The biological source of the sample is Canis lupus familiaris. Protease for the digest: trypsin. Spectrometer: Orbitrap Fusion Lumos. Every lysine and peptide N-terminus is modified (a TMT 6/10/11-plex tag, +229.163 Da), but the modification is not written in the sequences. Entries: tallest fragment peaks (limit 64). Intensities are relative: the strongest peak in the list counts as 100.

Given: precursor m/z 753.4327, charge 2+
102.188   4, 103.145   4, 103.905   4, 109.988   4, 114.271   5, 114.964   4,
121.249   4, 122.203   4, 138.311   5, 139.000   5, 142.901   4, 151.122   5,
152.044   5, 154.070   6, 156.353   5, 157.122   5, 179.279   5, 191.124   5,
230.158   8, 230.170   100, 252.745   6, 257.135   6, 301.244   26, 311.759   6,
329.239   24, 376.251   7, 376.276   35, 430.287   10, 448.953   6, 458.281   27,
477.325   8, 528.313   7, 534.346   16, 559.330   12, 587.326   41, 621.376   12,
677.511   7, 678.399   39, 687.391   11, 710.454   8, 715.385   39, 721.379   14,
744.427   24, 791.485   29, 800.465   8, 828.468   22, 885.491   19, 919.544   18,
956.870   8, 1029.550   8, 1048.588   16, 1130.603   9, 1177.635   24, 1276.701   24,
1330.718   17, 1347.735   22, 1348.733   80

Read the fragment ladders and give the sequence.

The precursor at m/z 753.4327, charge 2+, has a neutral mass of 1504.851 Da.

From a start of water plus a proton (19.018), the y ions read from the C-terminal end:
y1 376.276: +357.258 = K(+229.16)
y2 477.325: +101.049 = T
y3 534.346: +57.021 = G
y4 621.376: +87.030 = S
y5 678.399: +57.023 = G
y6 791.485: +113.086 = L/I
y7 919.544: +128.059 = Q
y8 1048.588: +129.044 = E
y9 1177.635: +129.047 = E
From the last y ion to the whole peptide (MH+): 328.22 = V with the terminal +229.16

In the b series, reading runs from the N-terminus and begins at a proton (1.007):
b1 329.239: +328.232 = V with the terminal +229.16
b2 458.281: +129.042 = E
b3 587.326: +129.045 = E
b4 715.385: +128.059 = Q
b5 828.468: +113.083 = L/I
b6 885.491: +57.023 = G
b8 1029.550: +144.059 = a mass that would fit G + S
Delta mass, final b ion to full peptide (MH+ minus water): 458.30 = a mass that would fit K(+229.16) + T

The match is VEEQLGSGTK (calculated mass 1504.850 Da). The steps do not tell L from I, so the letters chosen there are not shown by the ladders.

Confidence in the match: firm, 99%
Assigned peaks:
230.170	cleaved tag
587.326	b(3)
678.399	y(5)
715.385	b(4)
376.276	y(1)
791.485	y(6)
458.281	b(2)
301.244	a(1)
329.239	b(1)
744.427	parent-18^2
1177.635	y(9)
828.468	b(5)
885.491	b(6)
919.544	y(7)
534.346	y(3)
1048.588	y(8)
621.376	y(4)
559.330	a(3)
687.391	a(4)
430.287	a(2)
477.325	y(2)
1029.550	b(8)